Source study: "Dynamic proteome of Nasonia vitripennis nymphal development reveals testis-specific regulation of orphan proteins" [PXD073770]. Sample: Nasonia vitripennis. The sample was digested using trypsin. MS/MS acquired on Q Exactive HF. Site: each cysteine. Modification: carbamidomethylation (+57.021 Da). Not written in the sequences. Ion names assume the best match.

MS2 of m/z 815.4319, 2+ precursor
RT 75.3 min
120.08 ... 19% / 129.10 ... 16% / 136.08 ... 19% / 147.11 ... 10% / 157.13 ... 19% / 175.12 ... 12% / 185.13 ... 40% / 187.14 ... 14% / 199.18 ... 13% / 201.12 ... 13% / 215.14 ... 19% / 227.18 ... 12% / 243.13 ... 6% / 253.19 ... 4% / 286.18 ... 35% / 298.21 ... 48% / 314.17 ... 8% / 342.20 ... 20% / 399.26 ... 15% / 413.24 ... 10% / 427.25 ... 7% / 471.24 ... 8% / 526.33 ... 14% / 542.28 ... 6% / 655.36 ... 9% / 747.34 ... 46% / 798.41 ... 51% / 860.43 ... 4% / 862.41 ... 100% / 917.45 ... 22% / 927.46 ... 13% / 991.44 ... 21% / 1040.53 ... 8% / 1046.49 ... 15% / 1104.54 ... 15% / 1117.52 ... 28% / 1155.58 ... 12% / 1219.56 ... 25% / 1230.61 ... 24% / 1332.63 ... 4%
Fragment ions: 175.12 y1 +R | 862.41 y8 | 991.44 y9 +E | 1104.54 y10 +L | 1219.56 y11 +D | 1332.63 y12 +L | 185.13 b2 +AI | 298.21 b3 +L | 526.33 b5 +LD | 747.34 y7-18 | 798.41 y8-64 | 1040.53 y10-64 | 157.13 a2 | 199.18 internal IL-28 | 215.14 internal LE-28 | 227.18 internal IL | 243.13 internal LE | 342.20 internal LLD | 471.24 internal LDLE
Likeliest peptide: AILLDLEPGTM[Oxidation]DAVR (99%)
Modifications: oxidation on M11; Molecular formula: C70H120N18O24S; Theoretical neutral mass: 1628.8444 Da; Mass error: +3.0 ppm; Matched intensity: 61%; Bond coverage: 7 of 14; Organism: Nasonia vitripennis; Measured neutral mass: 1628.849 Da